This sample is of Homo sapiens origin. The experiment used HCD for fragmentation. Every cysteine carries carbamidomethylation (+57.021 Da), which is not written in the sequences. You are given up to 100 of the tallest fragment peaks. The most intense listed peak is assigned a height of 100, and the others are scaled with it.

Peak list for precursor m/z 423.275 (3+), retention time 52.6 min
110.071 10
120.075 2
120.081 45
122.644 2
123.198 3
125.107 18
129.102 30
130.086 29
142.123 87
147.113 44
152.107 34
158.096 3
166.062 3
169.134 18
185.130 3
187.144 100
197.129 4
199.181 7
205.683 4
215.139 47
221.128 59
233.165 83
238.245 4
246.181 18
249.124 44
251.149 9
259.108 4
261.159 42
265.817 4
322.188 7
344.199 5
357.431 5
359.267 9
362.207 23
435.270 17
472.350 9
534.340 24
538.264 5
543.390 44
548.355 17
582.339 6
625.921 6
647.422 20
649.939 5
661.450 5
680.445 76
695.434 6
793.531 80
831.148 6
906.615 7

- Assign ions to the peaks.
  147.113 is y1 +K, 246.181 is y2 +V, 359.267 is y3 +L, 472.350 is y4 +L, 543.390 is y5 +A, 680.445 is y6 +H, 793.531 is y7 +I, 906.615 is y8 +I, 215.139 is b2 +LT, 362.207 is b3 +F, 129.102 is y1-H2O, 130.086 is y1-NH3, 197.129 is b2-H2O, 344.199 is b3-H2O, 187.144 is a2, 185.130 is int(AL), 221.128 is int(TF-CO), 233.165 is int(FI-CO), 249.124 is int(TF), 251.149 is int(IH), 261.159 is int(FI), 322.188 is int(IHA), 435.270 is int(IIHA), 110.071 is immonium H, 120.081 is immonium F

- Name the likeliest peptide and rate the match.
  1. LTFIIHALLVK [99%]

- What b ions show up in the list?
  b2 and b3.

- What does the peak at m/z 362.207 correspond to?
  The peak at m/z 362.207 is b3: the first 3 residues (LTF), charge 1+.

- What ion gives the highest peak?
  The peak at m/z 187.144 comes from a2, that is, the first 2 residues (LT), charge 1+, minus CO.